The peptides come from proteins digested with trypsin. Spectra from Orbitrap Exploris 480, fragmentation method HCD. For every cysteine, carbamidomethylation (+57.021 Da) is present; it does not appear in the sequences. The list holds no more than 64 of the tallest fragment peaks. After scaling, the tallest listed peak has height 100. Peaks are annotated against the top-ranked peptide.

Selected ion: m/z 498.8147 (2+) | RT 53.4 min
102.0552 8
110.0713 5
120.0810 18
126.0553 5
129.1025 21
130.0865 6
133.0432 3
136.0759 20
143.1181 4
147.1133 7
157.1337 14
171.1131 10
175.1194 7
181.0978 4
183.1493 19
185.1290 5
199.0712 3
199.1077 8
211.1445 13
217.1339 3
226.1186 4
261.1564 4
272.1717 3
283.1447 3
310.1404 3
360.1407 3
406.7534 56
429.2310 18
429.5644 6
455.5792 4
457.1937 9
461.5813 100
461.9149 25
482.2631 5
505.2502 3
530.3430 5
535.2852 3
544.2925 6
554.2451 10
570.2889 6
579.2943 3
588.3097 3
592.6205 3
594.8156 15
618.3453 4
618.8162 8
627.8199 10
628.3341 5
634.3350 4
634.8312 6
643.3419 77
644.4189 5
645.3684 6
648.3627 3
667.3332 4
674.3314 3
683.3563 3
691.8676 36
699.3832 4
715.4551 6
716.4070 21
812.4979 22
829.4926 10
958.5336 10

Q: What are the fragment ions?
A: 175.12 [y1+ +R], 644.42 [y5+], 715.46 [y6+ +A], 812.50 [y7+ +P], 406.75 [y7++], 185.13 [b2+ +AL], 157.13 [a2+]

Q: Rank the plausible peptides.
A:
- ALPADLIKR [90%]